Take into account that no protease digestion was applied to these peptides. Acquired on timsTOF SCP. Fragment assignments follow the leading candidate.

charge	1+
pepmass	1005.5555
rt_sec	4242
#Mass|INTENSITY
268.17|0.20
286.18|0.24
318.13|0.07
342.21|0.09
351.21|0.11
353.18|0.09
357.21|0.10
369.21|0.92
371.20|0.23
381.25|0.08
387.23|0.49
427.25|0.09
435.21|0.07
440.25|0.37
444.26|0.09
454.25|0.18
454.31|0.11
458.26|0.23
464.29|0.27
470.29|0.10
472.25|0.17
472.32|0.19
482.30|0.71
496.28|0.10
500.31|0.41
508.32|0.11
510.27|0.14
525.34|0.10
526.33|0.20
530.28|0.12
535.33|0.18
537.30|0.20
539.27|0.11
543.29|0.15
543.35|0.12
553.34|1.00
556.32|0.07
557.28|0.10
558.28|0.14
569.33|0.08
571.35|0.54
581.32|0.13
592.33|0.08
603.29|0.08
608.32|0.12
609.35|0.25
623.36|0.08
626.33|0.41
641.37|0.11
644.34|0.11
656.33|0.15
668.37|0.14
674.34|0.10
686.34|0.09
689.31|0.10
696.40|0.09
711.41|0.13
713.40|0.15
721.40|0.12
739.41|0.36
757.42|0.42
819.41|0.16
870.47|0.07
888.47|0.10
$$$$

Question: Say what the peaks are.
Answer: 435.21 -> y3 | 286.18 -> b3 | 387.23 -> b4 | 500.31 -> b5 | 571.35 -> b6 | 757.42 -> b7 | 888.47 -> b8 | 369.21 -> b4-H2O | 482.30 -> b5-H2O | 553.34 -> b6-H2O | 739.41 -> b7-H2O | 870.47 -> b8-H2O | 472.32 -> a5 | 543.35 -> a6 | 318.13 -> internal WM | 357.21 -> internal ATIA | 472.25 -> internal TIAW

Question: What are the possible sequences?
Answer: TLATIAWMV - 0.99

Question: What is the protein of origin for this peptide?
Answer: Glioma pathogenesis-related protein 1 (GLIPR1, P48060), residues 4 to 12.

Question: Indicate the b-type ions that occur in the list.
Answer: b3, b4, b5, b6, b7 and b8.